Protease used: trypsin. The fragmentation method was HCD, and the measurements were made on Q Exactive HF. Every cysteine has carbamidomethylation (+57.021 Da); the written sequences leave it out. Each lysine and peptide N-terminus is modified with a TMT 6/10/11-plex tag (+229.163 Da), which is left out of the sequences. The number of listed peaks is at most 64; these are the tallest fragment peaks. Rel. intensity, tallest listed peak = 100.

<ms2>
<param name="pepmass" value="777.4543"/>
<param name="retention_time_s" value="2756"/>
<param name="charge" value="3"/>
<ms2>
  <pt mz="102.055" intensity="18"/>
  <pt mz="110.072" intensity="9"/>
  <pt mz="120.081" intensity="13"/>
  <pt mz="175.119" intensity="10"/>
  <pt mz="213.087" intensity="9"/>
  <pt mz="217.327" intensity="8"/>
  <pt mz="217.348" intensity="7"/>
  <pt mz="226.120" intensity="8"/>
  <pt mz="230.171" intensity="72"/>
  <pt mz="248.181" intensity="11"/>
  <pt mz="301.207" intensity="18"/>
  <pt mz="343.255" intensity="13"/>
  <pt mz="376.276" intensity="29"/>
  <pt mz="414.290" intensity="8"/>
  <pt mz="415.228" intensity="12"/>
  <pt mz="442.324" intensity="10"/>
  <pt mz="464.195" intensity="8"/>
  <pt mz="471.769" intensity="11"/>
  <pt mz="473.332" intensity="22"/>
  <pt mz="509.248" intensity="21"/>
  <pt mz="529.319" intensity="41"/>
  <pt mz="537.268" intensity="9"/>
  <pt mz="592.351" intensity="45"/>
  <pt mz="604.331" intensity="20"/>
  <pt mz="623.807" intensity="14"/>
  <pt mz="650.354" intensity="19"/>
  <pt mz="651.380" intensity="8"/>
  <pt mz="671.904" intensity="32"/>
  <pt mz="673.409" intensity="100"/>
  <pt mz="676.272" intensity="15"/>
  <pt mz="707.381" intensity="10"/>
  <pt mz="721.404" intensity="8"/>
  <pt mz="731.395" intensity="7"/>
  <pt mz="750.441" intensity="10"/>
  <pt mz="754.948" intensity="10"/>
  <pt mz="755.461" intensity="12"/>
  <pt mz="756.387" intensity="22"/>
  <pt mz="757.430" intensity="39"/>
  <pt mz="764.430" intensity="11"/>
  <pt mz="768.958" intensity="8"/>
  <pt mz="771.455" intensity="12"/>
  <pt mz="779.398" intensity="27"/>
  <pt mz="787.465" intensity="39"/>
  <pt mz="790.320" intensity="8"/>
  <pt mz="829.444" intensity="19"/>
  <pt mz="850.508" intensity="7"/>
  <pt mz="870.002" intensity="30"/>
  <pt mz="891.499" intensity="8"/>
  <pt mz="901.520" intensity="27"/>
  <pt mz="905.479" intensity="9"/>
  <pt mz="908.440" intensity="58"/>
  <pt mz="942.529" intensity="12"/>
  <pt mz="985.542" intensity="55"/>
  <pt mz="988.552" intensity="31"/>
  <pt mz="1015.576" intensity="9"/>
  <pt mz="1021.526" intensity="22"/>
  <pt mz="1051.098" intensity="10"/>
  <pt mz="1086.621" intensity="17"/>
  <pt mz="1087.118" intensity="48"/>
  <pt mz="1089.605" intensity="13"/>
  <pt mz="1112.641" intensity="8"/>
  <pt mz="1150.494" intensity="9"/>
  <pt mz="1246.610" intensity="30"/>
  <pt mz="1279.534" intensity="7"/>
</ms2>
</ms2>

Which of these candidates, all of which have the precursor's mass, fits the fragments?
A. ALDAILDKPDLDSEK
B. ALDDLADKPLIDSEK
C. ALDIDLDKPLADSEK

ALDIDLDKPLADSEK (C). Matched b and y ion counts: 9 for A, 11 for B and 16 for C.

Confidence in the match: 0.99
Annotated peaks: 376.276 = y1 | 592.351 = y3 | 707.381 = y4 | 891.499 = y6 | 988.552 = y7 | 673.409 = y8^2 | 787.465 = y10^2 | 901.520 = y12^2 | 1015.576 = y14^2 | 301.207 = b1 | 414.290 = b2 | 529.319 = b3 | 757.430 = b5 | 985.542 = b7 | 671.904 = b8^2 | 870.002 = b12^2 | 771.455 = precursor-H2O^3 | 102.055 = Imm-E | 230.171 = intact tag